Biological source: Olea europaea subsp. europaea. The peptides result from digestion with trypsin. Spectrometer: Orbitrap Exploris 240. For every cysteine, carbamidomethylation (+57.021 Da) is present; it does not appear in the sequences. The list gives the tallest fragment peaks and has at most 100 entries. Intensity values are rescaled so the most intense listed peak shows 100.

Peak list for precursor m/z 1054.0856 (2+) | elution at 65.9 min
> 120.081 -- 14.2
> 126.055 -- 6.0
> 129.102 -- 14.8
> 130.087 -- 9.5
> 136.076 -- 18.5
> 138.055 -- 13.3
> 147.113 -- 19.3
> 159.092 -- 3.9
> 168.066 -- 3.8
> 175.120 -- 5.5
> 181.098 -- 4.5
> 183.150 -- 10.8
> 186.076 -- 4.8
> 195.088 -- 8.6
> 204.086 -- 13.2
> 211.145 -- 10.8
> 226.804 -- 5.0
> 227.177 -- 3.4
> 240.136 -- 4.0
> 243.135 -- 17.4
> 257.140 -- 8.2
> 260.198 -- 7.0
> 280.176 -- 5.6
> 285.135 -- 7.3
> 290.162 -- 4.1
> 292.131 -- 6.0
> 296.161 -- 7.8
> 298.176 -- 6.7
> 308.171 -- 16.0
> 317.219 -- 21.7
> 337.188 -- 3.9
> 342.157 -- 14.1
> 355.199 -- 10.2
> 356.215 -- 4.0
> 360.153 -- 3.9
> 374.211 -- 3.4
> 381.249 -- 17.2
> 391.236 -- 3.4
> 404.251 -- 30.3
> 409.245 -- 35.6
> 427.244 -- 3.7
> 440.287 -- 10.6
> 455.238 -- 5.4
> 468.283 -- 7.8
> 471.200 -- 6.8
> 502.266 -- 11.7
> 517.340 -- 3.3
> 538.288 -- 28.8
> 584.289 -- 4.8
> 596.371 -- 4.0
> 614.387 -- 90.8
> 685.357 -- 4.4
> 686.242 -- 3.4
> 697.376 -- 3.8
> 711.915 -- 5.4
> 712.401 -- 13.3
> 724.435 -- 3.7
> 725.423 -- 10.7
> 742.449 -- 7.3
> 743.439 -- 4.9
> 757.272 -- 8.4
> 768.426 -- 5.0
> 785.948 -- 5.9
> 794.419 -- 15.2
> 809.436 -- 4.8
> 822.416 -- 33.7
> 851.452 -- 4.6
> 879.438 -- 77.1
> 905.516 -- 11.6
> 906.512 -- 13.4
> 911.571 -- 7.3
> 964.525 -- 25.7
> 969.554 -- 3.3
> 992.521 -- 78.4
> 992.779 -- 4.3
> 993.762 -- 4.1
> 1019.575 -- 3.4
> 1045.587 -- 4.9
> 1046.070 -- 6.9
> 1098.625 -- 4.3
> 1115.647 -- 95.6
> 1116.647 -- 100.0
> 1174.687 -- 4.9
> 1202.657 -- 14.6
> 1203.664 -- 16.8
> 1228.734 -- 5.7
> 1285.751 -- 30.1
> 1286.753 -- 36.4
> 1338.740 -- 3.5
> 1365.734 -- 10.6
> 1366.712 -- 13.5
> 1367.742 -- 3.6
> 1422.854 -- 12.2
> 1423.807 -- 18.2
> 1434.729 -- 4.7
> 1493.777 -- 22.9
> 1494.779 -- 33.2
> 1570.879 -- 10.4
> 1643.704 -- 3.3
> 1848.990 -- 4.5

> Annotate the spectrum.
y1 +K 147.113
y2 +L 260.198
y3 +G 317.219
y4 +S 404.251
y5 +L 517.340
y6 +P 614.387
y7 +Q 742.449
y8 +Y 905.516
y10 +PI 1115.647
y11 +I 1228.734
y12 +G 1285.751
y13++ +H 711.915
y16++ +LEF 906.512
b3 +[Gln->pyro-Glu]-QAL 296.161
b4 +L 409.245
b5 +E 538.288
b6 +F 685.357
b7 +H 822.416
b8 +G 879.438
b9 +I 992.521
b11 +PI 1202.657
b12 +Y 1365.734
b13 +Q 1493.777
y1-H2O 129.102
y1-NH3 130.087
y7-H2O 724.435
y7-NH3 725.423
y10-NH3 1098.625
b4-H2O 391.236
a4 381.249
a7 794.419
a9 964.525
internal-IP-CO 183.150
internal-HG 195.088
internal-IP 211.145
internal-LL 227.177
internal-LE 243.135
internal-FH-CO 257.140
internal-FH 285.135
internal-YQ 292.131
internal-PLS 298.176
internal-HGI 308.171
internal-FHG 342.157
internal-PLSG 355.199
internal-PIY 374.211
internal-FHGI 455.238
internal-PLSGL 468.283
internal-EFHG 471.200
internal-PIYQ 502.266
internal-PIYQPL 712.401
immonium F 120.081
immonium Y 136.076
y10 isotope 1116.647
b11 isotope 1203.664
y12 isotope 1286.753
b13 isotope 1494.779

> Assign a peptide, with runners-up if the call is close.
{"[Gln->pyro-Glu]-QALLEFHGIPIYQPLSGLK": "confident"}

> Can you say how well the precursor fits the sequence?
theoretical_mz=1054.0830; error=+2.5 ppm.

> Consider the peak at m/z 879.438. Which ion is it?
Peak at m/z 879.438, assigned b8: the first 8 residues (QALLEFHG), charge 1+.

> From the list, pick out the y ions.
y1, y2, y3, y4, y5, y6, y7, y8, y10, y11, y12, y13 and y16.

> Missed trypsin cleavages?
None.